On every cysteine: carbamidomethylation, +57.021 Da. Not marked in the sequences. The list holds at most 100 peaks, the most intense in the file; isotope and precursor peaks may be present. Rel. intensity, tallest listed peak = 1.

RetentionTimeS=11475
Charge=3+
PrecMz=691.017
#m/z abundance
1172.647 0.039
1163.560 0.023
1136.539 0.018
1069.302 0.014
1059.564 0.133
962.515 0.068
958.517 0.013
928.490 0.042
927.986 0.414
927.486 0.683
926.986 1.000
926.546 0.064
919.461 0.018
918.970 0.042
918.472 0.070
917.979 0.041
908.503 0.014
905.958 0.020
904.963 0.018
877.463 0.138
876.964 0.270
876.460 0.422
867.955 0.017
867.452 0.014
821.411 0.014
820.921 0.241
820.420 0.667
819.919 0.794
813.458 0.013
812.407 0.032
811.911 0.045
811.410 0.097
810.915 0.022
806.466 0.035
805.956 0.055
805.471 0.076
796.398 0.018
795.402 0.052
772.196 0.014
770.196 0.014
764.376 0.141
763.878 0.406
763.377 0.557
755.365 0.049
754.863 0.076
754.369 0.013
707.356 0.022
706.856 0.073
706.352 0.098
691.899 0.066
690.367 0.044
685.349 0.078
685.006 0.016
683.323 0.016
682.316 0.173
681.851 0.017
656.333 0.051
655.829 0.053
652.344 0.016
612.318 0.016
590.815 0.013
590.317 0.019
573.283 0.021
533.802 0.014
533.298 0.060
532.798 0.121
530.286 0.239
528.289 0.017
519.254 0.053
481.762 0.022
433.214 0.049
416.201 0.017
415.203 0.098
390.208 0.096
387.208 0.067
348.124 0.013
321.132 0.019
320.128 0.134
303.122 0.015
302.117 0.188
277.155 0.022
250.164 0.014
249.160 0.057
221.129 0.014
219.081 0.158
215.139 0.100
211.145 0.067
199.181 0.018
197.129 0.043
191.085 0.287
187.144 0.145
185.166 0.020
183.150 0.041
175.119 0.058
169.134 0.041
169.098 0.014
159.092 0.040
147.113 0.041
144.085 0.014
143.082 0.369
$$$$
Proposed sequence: SMTLLNTMDRILYESQR
Assignment confidence: almost certain
PTMs: none
Theoretical neutral mass: 2070.0238 Da
Intensity explained: 83%
Precursor neutral mass: 2070.029 Da
Ion assignments: 175.119: y1, 187.144: internal-TL-CO, 191.085: a2, 197.129: internal-TL-H2O, 215.139: internal-TL, 219.081: b2, 249.160: internal-LY-CO, 250.164: internal-LY-CO isotope, 277.155: internal-LY, 302.117: b3-H2O, 303.122: b3-H2O isotope, 320.128: b3, 321.132: b3 isotope, 348.124: internal-TMD, 390.208: y3, 415.203: b4-H2O, 433.214: b4, 519.254: y4, 528.289: b5-H2O, 532.798: y8²⁺, 533.298: y8²⁺ isotope, 533.802: y8²⁺ 2nd isotope, 573.283: b10-H2O²⁺, 590.317: y9²⁺, 590.815: y9²⁺ isotope, 655.829: y10²⁺, 656.333: y10²⁺ isotope, 682.316: y5, 683.323: y5 isotope, 685.006: precursor-H2O³⁺, 685.349: precursor-NH3³⁺, 706.352: y11²⁺, 706.856: y11²⁺ isotope, 707.356: y11²⁺ 2nd isotope, 754.369: y12-H2O²⁺, 754.863: y12-NH3²⁺, 755.365: y12-NH3²⁺ isotope, 763.377: y12²⁺, 763.878: y12²⁺ isotope, 764.376: y12²⁺ 2nd isotope, 795.402: y6, 810.915: y13-H2O²⁺, 811.410: y13-NH3²⁺, 811.911: y13-NH3²⁺ isotope, 812.407: y13-NH3²⁺ 2nd isotope, 819.919: y13²⁺, 820.420: y13²⁺ isotope, 820.921: y13²⁺ 2nd isotope, 867.452: y14-H2O²⁺, 867.955: y14-NH3²⁺, 876.460: y14²⁺, 876.964: y14²⁺ isotope, 877.463: y14²⁺ 2nd isotope, 917.979: y15-H2O²⁺, 918.472: y15-NH3²⁺, 918.970: y15-NH3²⁺ isotope, 926.986: y15²⁺, 927.486: y15²⁺ isotope, 927.986: y15²⁺ 2nd isotope, 928.490: y15²⁺ 3rd isotope, 1163.560: b10

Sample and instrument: Organism of origin: Mus musculus. Experimental condition: material: primary hepatocytes; genotype: liver-specific Cluh knockout. Proteins were subjected to digestion with trypsin. Fragmentation was carried out by HCD, with Q Exactive as the instrument.